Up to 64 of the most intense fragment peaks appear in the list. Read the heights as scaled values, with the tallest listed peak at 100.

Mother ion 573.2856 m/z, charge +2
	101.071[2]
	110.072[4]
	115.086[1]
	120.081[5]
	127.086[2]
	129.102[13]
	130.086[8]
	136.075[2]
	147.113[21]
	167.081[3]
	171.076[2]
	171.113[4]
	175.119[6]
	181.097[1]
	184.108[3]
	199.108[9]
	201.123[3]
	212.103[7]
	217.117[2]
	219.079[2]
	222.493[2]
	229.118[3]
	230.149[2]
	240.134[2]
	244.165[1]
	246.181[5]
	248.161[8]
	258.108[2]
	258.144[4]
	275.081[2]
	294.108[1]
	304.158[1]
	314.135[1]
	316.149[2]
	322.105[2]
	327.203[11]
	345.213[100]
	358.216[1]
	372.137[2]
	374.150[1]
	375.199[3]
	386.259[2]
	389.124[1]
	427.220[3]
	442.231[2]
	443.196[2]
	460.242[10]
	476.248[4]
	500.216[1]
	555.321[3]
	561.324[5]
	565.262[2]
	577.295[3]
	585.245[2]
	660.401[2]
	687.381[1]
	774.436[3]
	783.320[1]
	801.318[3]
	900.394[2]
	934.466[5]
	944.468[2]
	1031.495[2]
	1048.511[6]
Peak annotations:
147.113 → y1 +K
246.181 → y2 +V
561.324 → y5 +SEV
774.436 → y7 +NV
934.466 → y8 +C(cam)
1048.511 → y9 +N
212.103 → b2 +PN
372.137 → b3 +C(cam)
585.245 → b5 +NV
801.318 → b7 +SE
900.394 → b8 +V
129.102 → y1-H2O
130.086 → y1-NH3
184.108 → a2
316.149 → int VSE
374.150 → int C(cam)NV
389.124 → int NC(cam)N
First choice: PNC(cam)NVSEVVK
Chance of being right: 99%
Molecular formula: C47H80N14O17S | Matched intensity: 27% | Bond coverage: 7 of 9 | Protein's organism: Homo sapiens | Observed mass: 1144.557 Da

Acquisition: Species sampled: Homo sapiens. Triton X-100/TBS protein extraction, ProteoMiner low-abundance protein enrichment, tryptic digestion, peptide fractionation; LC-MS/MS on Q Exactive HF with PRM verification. Recorded for this sample: material: liver tissue; method: LC-MS/MS, Q Exactive HF. The fragments were produced by HCD.